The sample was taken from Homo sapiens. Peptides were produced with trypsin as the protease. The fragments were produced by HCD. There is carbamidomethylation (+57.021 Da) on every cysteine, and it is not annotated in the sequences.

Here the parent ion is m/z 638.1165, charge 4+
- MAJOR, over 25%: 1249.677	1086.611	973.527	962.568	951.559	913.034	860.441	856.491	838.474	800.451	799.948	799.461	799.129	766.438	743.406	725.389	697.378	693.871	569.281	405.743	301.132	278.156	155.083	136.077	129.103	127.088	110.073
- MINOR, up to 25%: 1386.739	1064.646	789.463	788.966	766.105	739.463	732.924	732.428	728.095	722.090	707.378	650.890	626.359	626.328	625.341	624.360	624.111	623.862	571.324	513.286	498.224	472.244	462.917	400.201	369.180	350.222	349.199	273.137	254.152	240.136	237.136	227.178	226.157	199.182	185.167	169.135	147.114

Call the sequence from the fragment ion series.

Taking the precursor at m/z 638.1165 with its charge of 4+, we get a neutral mass of 2548.437 Da.

The y ions, taken from the C-terminus, build up from water plus a proton (19.018):
y1 147.114: +128.096 = K
y2 278.156: +131.042 = M
y4 569.281: +291.125 = a gap, perhaps Q + Y
y5 697.378: +128.097 = K
y6 860.441: +163.063 = Y
y7 973.527: +113.086 = L/I
y8 1086.611: +113.084 = L/I
y9 1249.677: +163.066 = Y
y10 1386.739: +137.062 = H
Subtracting the last y ion from MH+: 1162.71 = a stretch that the mass alone does not identify

b series (read from the N-terminus; start 1.007, a proton):
b2 155.083: +154.076 = a gap, perhaps G + P
b3 254.152: +99.069 = V
b4 369.180: +115.028 = D
b5 498.224: +129.044 = E
b7 725.389: +227.165 = a gap, perhaps K + V
b8 838.474: +113.085 = L/I
b9 951.559: +113.085 = L/I
b10 1064.646: +113.087 = L/I

Given the precursor mass, the b ion at 1064.646 and the y ion at 1386.739 break bonds that are 99.07 apart: V

What the steps support is [154.076 Da]VDE[227.165 Da]LLLVHYLLYK[291.125 Da]MK; they leave the rest open. Any L could be I.

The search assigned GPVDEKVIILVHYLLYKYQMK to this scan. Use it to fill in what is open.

154.076: GP, 154.074 by calculation
227.165: KV, 227.163 by calculation
291.125: YQ, 291.122 by calculation
Its calculated mass is 2548.413 Da, and the precursor gives 2548.437.

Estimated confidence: secure
Fragment ions:
m/z 147.11: y1
m/z 278.16: y2
m/z 569.28: y4
m/z 697.38: y5
m/z 860.44: y6
m/z 973.53: y7
m/z 1086.61: y8
m/z 1249.68: y9
m/z 625.34: y9^2
m/z 1386.74: y10
m/z 693.87: y10^2
m/z 462.92: y10^3
m/z 743.41: y11^2
m/z 799.95: y12^2
m/z 856.49: y13^2
m/z 571.32: y13^3
m/z 913.03: y14^2
m/z 962.57: y15^2
m/z 766.11: y18^3
m/z 799.13: y19^3
m/z 623.86: y20^4
m/z 155.08: b2
m/z 254.15: b3
m/z 369.18: b4
m/z 498.22: b5
m/z 725.39: b7
m/z 838.47: b8
m/z 951.56: b9
m/z 1064.65: b10
m/z 650.89: b12^2
m/z 732.43: b13^2
m/z 788.97: b14^2
m/z 129.10: y1-H2O
m/z 707.38: b7-H2O
m/z 127.09: a2
m/z 226.16: a3
m/z 199.18: II-CO internal
m/z 227.18: II internal
m/z 237.14: VH internal
m/z 273.14: HY-CO internal
m/z 301.13: HY internal
m/z 350.22: LVH internal
m/z 400.20: VHY internal
m/z 472.24: VDEK internal
m/z 513.29: LVHY internal
m/z 110.07: immonium H
m/z 136.08: immonium Y
m/z 624.11: y20^4 isotope
m/z 624.36: y20^4 2nd isotope
m/z 732.92: b13^2 isotope
m/z 766.44: y18^3 isotope
m/z 789.46: b14^2 isotope
m/z 799.46: y19^3 isotope
m/z 800.45: y12^2 isotope